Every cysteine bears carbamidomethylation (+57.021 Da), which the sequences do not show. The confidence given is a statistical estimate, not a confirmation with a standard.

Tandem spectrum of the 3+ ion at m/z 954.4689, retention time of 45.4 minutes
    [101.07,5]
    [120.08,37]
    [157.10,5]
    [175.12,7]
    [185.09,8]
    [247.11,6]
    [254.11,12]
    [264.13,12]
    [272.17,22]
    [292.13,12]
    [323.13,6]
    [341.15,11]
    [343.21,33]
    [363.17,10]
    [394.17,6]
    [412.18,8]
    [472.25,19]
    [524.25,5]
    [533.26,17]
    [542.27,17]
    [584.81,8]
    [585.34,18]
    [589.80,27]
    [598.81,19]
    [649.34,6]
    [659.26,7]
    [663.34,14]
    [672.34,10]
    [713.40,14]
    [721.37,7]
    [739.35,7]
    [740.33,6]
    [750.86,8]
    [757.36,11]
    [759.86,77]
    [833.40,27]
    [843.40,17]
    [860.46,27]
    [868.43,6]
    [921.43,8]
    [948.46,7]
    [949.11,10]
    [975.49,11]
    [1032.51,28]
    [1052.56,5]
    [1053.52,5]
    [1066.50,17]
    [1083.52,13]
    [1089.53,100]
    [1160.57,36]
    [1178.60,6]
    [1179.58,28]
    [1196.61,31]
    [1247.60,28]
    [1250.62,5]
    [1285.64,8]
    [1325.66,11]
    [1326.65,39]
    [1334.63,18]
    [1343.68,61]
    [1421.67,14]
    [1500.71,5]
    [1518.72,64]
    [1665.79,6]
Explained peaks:
- y1 +R, 175.12
- y2 +P, 272.17
- y3 +A, 343.21
- y4 +E, 472.25
- y5 +L, 585.34
- y6 +Q, 713.40
- y7 +F, 860.46
- y8 +D, 975.49
- y9 +G, 1032.51
- y10 +G, 1089.53
- y11 +A, 1160.57
- y12 +S, 1247.60
- y13 +S, 1334.63
- y14 +S, 1421.67
- y15 +P, 1518.72
- y15++, 759.86
- y16 +F, 1665.79
- y16++, 833.40
- y25++, 1285.64
- b2 +QY, 292.13
- b3 +A, 363.17
- b7, 757.36
- b10 +PTQ, 1083.52
- b10++, 542.27
- b11 +I, 1196.61
- b11++, 598.81
- b12 +F, 1343.68
- b12++, 672.34
- y15-H2O, 1500.71
- y15-H2O++, 750.86
- b7-H2O, 739.35
- b7-NH3, 740.33
- b10-NH3, 1066.50
- b10-H2O++, 533.26
- b11-H2O, 1178.60
- b11-NH3, 1179.58
- b11-H2O++, 589.80
- b12-H2O, 1325.66
- b12-NH3, 1326.65
- b12-H2O++, 663.34
- a1, 101.07
- a2, 264.13
- parent-H2O+++, 948.46
- int. PS-CO, 157.10
- int. PS, 185.09
- Imm-F, 120.08
Suggested sequence: QYALSGHPTQIFPSSSAGGDFQLEAPR, probability 0.99
Elemental formula: C127H189N35O41 | Monoisotopic mass: 2860.3780 Da | Mass error: +2.4 ppm | Intensity explained: 88% | Backbone bonds with an ion: 20 of 26 | From protein: Zinc finger protein 169 (ZNF169, Q14929) | Position in protein: 109-135 | Precursor neutral mass: 2860.385 Da | Order not fixed by the main ion series: Q1-Y2, L4-H7, P8-Q10

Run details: The sample was obtained from Homo sapiens. Sample details: strain: U2OS; material: cells; method: Q Exactive HF; fraction: F5. Protease used: trypsin. Fragmentation used: HCD.